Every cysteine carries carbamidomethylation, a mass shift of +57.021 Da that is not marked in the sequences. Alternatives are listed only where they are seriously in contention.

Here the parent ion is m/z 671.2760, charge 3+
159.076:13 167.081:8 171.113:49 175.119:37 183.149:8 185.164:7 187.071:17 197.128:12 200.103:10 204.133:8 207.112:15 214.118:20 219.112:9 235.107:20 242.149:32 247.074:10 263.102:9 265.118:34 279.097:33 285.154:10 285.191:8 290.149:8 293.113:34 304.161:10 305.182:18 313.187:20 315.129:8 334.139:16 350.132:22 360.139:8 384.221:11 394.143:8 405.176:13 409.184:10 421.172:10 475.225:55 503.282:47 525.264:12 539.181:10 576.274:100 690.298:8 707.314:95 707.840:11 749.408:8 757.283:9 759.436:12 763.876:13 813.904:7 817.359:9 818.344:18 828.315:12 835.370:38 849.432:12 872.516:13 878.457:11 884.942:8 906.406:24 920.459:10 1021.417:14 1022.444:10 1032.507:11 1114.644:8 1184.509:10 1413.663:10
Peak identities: y1 +R 175.12 | y2 +E 304.16 | y4 +GN 475.23 | y5 +T 576.27 | y6 +M 707.31 | y7 +Q 835.37 | y8 +A 906.41 | y10 +YD 1184.51 | b2 +YE 293.11 | b4 +MD 539.18 | b6 +FA 757.28 | b7 +A 828.32 | y7-H2O 817.36 | y7-NH3 818.34 | y7-H2O++ 409.18 | a2 265.12 | TG internal 159.08 | DA internal 187.07 | AQ internal 200.10 | AY-CO internal 207.11 | FA internal 219.11 | AY internal 235.11 | MD internal 247.07 | DF internal 263.10 | YD internal 279.10 | FAA internal 290.15 | DAQ internal 315.13 | DFA internal 334.14 | AYD internal 350.13 | MDF internal 394.14 | DFAA internal 405.18 | AAYD internal 421.17
Likeliest peptide: YEMDFAAYDAQMTGNER (confidence 0.99)
Modified residues: none
Calculated monoisotopic mass: 2010.8088 Da
Share of listed intensity explained: 62%
From protein: cysteine-S-conjugate beta-lyase (SPO3220, Q5LNI4)
Protein positions: 147-163
Protein's organism: Ruegeria pomeroyi
Measured neutral mass: 2010.806 Da
Order not fixed by the main ion series: Y1-E2, M3-D4, F5-A6, Y8-D9, G14-N15

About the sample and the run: The study's record names Alteromonas macleodii and Ruegeria pomeroyi DSS-3. The protease used was trypsin. Spectra were acquired on Orbitrap Fusion.